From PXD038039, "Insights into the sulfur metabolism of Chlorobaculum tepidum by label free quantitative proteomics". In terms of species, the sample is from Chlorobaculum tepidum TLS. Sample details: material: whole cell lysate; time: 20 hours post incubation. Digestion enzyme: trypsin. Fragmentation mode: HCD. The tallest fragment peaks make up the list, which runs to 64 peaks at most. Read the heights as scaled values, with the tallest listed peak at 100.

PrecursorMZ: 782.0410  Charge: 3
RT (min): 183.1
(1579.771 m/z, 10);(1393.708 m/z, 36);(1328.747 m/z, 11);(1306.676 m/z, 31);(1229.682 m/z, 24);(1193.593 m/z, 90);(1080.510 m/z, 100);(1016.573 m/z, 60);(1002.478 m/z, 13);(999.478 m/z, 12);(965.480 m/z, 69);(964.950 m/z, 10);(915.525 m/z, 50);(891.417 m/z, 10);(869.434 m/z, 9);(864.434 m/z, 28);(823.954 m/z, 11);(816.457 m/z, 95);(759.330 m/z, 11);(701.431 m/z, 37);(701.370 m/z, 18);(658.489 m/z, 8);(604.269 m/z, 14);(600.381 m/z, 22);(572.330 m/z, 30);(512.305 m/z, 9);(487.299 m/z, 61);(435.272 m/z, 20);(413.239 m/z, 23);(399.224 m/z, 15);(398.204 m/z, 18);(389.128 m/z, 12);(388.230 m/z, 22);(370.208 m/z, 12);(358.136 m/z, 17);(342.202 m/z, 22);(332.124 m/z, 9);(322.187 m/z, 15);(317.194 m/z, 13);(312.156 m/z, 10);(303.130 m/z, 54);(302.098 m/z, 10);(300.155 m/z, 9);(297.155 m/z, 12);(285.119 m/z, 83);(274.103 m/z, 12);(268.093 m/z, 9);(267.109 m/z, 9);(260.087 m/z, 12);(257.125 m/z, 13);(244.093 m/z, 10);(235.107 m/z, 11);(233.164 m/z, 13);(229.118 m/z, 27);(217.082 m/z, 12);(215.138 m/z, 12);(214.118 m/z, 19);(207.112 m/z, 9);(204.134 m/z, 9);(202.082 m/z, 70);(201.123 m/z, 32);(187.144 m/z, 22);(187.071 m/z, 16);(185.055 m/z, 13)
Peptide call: SNTIFSDGESLLDTYEHLFR [99%]
PTMs: none
Molecular formula: C104H154N26O36
Explained intensity: 55%
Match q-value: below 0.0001
From protein: NurA domain-containing protein (CT1914, Q8KB75)
Neutral mass: 2343.101 Da
Residues whose order the peaks leave open: S1-N2, S6-D7, G8-E9, F19-R20
Ions assigned: 185.055 = b2-NH3, 187.071 = int GE, 187.144 = int TI-CO, 201.123 = int SL, 202.082 = b2, 207.112 = int FS-CO, 215.138 = int TI, 217.082 = int ES, 235.107 = int FS, 260.087 = int SDG, 267.109 = int EH, 274.103 = int GES, 285.119 = b3-H2O, 302.098 = int DGE, 303.130 = b3, 322.187 = y2, 389.128 = int SDGE, 398.204 = b4-H2O, 435.272 = y3, 572.330 = y4, 701.370 = y5, 864.434 = y6, 891.417 = y15²⁺, 964.950 = y16²⁺, 965.480 = y7, 1080.510 = y8, 1193.593 = y9, 1306.676 = y10, 1393.708 = y11, 1579.771 = y13
Apparently also in the isolation window: LDIAVNDQFVNVTVDTIVAAAR (3+), giving 229.118 = b2, 317.194 = y3, 342.202 = b3, 388.230 = y4, 413.239 = b4, 487.299 = y5, 512.305 = b5, 600.381 = y6, 701.431 = y7, 816.457 = y8, 869.434 = b8, 915.525 = y9, 1016.573 = y10, 1229.682 = y12, 1328.747 = y13